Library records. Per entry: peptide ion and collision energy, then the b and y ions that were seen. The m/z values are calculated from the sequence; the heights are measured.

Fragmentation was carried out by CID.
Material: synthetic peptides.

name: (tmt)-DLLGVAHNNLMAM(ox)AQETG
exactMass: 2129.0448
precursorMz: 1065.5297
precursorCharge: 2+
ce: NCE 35
345.197 : 13.0 <b1>; 434.188 : 2.0 <y4>;
458.281 : 9.0 <b2>; 505.225 : 2.0 <y5>;
571.365 : 17.0 <b3>; 582.322 : 12.0 <b9^2>;
628.387 : 21.0 <b4>; 638.864 : 29.0 <b10^2>;
652.261 : 3.0 <y6>; 704.384 : 26.0 <b11^2>;
723.298 : 8.0 <y7>; 727.455 : 42.0 <b5>;
739.903 : 26.0 <b12^2>; 780.351 : 4.0 <y15^2>;
798.492 : 38.0 <b6>; 813.421 : 34.0 <b13^2>;
836.893 : 5.0 <y16^2>; 848.939 : 27.0 <b14^2>;
854.338 : 5.0 <y8>; 893.435 : 2.0 <y17^2>;
912.969 : 69.0 <b15^2>; 935.551 : 27.0 <b7>;
967.422 : 4.0 <y9>; 977.490 : 100.0 <b16^2>;
1028.014 : 41.0 <b17^2>; 1049.594 : 13.0 <b8>;
1081.465 : 2.0 <y10>; 1163.637 : 18.0 <b9>;
1195.508 : 5.0 <y11>; 1276.721 : 36.0 <b10>;
1332.567 : 13.0 <y12>; 1403.604 : 14.0 <y13>;
1407.762 : 48.0 <b11>; 1478.799 : 31.0 <b12>;
1502.673 : 2.0 <y14>; 1559.694 : 8.0 <y15>;
1625.834 : 7.0 <b13>; 1672.778 : 3.0 <y16>;
1696.871 : 6.0 <b14>; 1785.862 : 8.0 <y17>

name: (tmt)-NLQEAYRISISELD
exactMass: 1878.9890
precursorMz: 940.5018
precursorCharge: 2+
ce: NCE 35
344.213 : 6.0 <b1>; 457.297 : 6.0 <b2>;
552.804 : 5.0 <b7^2>; 585.356 : 7.0 <b3>;
609.346 : 4.0 <b8^2>; 652.862 : 11.0 <b9^2>;
663.320 : 1.0 <y6>; 709.404 : 14.0 <b10^2>;
712.357 : 3.0 <y12^2>; 714.398 : 15.0 <b4>;
752.920 : 13.0 <b11^2>; 768.899 : 6.0 <y13^2>;
776.404 : 2.0 <y7>; 785.435 : 13.0 <b5>;
817.441 : 100.0 <b12^2>; 873.983 : 59.0 <b13^2>;
932.505 : 1.0 <y8>; 948.499 : 6.0 <b6>;
1095.568 : 4.0 <y9>; 1104.600 : 4.0 <b7>;
1166.605 : 12.0 <y10>; 1217.684 : 3.0 <b8>;
1295.648 : 6.0 <y11>; 1304.716 : 2.0 <b9>;
1417.800 : 3.0 <b10>; 1423.706 : 2.0 <y12>;
1536.790 : 5.0 <y13>; 1633.875 : 3.0 <b12>

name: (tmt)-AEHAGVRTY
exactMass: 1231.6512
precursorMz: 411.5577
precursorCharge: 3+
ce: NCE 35
182.081 : 4.0 <y1>; 269.653 : 1.0 <y4^2>;
283.129 : 4.0 <y2>; 284.158 : 100.0 <b3^2>;
301.207 : 3.0 <b1>; 319.677 : 20.0 <b4^2>;
333.682 : 7.0 <y6^2>; 348.187 : 9.0 <b5^2>;
397.722 : 6.0 <b6^2>; 402.212 : 12.0 <y7^2>;
430.250 : 48.0 <b2>; 439.230 : 4.0 <y3>;
475.772 : 2.0 <b7^2>; 526.296 : 2.0 <b8^2>;
538.298 : 9.0 <y4>; 567.309 : 16.0 <b3>;
595.320 : 54.0 <y5>; 666.357 : 34.0 <y6>

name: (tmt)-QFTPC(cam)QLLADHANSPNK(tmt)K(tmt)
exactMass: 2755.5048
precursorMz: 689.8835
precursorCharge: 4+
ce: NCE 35
358.229 : 9.5 <b1>; 376.276 : 16.7 <y1>;
451.938 : 33.3 <y8^3>; 472.818 : 21.4 <y4^2>;
490.281 : 9.5 <y9^3>; 505.297 : 11.9 <b2>;
516.334 : 26.2 <y5^2>; 551.654 : 21.4 <y11^3>;
573.356 : 42.8 <y6^2>; 589.349 : 16.7 <y12^3>;
606.345 : 78.6 <b3>; 608.874 : 45.2 <y7^2>;
632.035 : 9.5 <y13^3>; 677.404 : 59.5 <y8^2>;
703.398 : 4.8 <b4>; 717.730 : 23.8 <y15^3>;
733.534 : 2.4 <y2>; 734.917 : 61.9 <y9^2>;
751.412 : 4.8 <y16^3>; 770.436 : 100.0 <y10^2>;
794.419 : 35.7 <b17^3>; 800.435 : 19.0 <y17^3>;
806.411 : 19.0 <b12^2>; 826.978 : 66.7 <y11^2>;
847.577 : 4.8 <y3>; 863.428 : 19.0 <b5>;
883.520 : 23.8 <y12^2>; 906.949 : 2.4 <b14^2>;
944.629 : 7.1 <y4>; 947.549 : 11.9 <y13^2>;
955.475 : 16.7 <b15^2>; 991.487 : 21.4 <b6>;
1027.564 : 2.4 <y14^2>; 1031.661 : 4.8 <y5>;
1076.091 : 4.8 <y15^2>; 1104.571 : 11.9 <b7>;
1145.704 : 4.8 <y6>; 1217.655 : 7.1 <b8>;
1288.692 : 4.8 <b9>; 1403.719 : 11.9 <b10>